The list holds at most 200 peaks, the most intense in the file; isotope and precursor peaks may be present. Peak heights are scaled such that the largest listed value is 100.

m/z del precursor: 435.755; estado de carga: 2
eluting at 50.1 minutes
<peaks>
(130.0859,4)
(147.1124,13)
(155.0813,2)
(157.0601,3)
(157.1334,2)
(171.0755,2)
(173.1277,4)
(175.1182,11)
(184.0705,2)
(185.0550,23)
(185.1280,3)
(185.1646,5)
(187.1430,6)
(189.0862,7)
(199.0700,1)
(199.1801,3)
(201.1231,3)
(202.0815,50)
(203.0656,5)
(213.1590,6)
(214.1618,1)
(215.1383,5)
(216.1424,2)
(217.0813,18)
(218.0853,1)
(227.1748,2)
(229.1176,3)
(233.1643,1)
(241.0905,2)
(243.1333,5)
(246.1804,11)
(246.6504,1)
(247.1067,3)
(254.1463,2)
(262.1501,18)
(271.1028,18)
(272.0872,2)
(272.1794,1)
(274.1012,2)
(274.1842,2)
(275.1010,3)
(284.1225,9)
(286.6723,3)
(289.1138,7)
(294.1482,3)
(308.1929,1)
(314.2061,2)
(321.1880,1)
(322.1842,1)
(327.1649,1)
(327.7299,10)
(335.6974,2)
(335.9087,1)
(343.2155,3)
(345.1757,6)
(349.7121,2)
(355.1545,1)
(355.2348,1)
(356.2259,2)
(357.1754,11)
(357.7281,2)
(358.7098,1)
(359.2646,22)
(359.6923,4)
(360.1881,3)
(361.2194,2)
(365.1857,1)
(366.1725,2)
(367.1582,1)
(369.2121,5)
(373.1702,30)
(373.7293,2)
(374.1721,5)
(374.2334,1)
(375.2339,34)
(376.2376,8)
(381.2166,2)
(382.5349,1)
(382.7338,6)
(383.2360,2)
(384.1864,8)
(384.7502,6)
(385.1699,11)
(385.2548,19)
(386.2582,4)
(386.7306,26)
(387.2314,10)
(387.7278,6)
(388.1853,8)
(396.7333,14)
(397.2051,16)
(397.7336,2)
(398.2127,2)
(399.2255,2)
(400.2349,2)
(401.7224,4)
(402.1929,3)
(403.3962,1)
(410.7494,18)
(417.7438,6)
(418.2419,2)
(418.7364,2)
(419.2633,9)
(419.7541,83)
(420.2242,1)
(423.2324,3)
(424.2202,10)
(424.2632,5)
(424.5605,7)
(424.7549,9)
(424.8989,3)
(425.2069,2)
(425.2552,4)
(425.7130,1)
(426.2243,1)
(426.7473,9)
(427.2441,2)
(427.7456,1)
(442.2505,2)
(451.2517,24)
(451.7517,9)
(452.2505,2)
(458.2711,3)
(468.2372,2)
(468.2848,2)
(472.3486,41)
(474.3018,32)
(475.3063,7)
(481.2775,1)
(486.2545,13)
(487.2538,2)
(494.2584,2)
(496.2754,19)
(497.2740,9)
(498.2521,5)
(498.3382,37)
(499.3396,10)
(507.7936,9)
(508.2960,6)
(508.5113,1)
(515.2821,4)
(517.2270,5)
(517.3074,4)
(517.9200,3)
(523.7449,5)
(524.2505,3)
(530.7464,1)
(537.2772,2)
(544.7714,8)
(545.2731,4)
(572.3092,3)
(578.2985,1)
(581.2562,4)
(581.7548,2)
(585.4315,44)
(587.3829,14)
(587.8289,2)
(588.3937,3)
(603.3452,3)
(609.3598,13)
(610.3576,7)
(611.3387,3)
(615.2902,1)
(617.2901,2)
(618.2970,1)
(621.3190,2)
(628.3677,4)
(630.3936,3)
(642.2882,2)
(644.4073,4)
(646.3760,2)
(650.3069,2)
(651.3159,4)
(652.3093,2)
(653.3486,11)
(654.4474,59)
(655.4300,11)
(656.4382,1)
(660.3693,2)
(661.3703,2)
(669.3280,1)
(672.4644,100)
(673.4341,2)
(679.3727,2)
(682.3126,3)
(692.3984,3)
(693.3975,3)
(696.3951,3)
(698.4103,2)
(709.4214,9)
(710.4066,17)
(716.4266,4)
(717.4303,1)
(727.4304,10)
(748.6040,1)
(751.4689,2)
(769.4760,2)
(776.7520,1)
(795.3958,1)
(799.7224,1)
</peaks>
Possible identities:
* GPQ(+0.98)LVLSR: 0.75
* something unlisted: 0.25
Ions assigned: 175.1182 is y1 +R, 262.1501 is y2 +S, 375.2339 is y3 +L, 474.3018 is y4 +V, 587.3829 is y5 +L, 716.4266 is y6 +Q(+0.98), 155.0813 is b2 +GP, 284.1225 is b3 +Q(+0.98), 397.2051 is b4 +L, 496.2754 is b5 +V, 609.3598 is b6 +L, 696.3951 is b7 +S, 698.4103 is y6-H2O, 349.7121 is y6-H2O²⁺, 369.2121 is a4, 426.7473 is parent-H2O²⁺, 376.2376 is y3+i, 475.3063 is y4+i, 497.2740 is b5+i, 610.3576 is b6+i, 717.4303 is y6+i

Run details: The protease used was trypsin. Which instrument and fragmentation? LTQ Orbitrap Velos and CID.